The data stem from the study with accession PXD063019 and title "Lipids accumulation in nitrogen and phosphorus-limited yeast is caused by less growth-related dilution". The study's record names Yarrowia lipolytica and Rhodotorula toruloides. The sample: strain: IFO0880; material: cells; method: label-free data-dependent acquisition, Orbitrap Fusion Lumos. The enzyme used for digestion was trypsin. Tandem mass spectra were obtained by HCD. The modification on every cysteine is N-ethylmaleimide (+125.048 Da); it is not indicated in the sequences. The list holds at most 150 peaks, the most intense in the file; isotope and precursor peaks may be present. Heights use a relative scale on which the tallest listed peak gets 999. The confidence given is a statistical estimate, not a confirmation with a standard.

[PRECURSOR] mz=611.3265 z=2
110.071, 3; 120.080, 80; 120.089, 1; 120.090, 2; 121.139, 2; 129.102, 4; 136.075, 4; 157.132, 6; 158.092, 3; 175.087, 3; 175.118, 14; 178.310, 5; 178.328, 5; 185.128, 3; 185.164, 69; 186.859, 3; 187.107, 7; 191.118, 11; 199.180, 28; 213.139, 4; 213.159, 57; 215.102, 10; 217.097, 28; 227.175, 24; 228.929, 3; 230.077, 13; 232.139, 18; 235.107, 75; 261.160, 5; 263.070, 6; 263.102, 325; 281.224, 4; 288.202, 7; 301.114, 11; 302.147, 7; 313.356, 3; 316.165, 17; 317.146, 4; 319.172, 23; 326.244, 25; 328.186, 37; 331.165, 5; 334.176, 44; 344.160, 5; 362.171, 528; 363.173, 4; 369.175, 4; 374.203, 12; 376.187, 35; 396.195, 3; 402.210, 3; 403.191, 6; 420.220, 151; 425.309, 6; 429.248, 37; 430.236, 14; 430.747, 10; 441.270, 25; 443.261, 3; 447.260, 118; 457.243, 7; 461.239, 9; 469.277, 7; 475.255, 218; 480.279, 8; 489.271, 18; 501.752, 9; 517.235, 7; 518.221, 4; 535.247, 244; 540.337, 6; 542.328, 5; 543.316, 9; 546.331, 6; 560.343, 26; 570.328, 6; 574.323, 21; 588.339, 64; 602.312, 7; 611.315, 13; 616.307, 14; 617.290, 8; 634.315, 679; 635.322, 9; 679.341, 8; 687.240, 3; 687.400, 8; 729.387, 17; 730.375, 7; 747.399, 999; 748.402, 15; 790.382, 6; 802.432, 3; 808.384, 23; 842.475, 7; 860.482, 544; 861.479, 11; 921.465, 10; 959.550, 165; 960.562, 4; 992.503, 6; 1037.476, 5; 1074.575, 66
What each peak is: 175.12: y1, 232.14: y2, 319.17: y3, 420.22: y4, 535.25: y5, 634.32: y6, 747.40: y7, 374.20: y7²⁺, 860.48: y8, 430.75: y8²⁺, 959.55: y9, 480.28: y9²⁺, 1074.58: y10, 263.10: b2, 362.17: b3, 475.26: b4, 588.34: b5, 802.43: b7, 158.09: y1-NH3, 302.15: y3-NH3, 402.21: y4-H2O, 403.19: y4-NH3, 517.24: y5-H2O, 518.22: y5-NH3, 616.31: y6-H2O, 617.29: y6-NH3, 729.39: y7-H2O, 730.38: y7-NH3, 842.48: y8-H2O, 344.16: b3-H2O, 457.24: b4-H2O, 570.33: b5-H2O, 235.11: a2, 334.18: a3, 447.26: a4, 560.34: a5, 185.16: internal VI-CO, 187.11: internal DV-CO, 199.18: internal II-CO, 213.16: internal VI, 215.10: internal DV, 227.18: internal II, 326.24: internal VII, 328.19: internal DVI, 425.31: internal VIIV, 441.27: internal DVII, 120.08: Imm-F, 363.17: b3 M+1, 635.32: y6 M+1, 748.40: y7 M+1, 861.48: y8 M+1, 960.56: y9 M+1
Peptide: FDVIIVDTSGR, 99%
Modifications: none
Calculated mass: 1220.6401 Da
Precursor error: -1.4 ppm
Share of listed intensity explained: 92%
Order taken from the database: none
Apparently also in the isolation window: DNALEEFDLR, charge 2, m/z 611.29; its peaks: 230.08: b2, 288.20: y2, 301.11: b3, 679.34: y5, 808.38: y6, 921.47: y7, 992.50: y8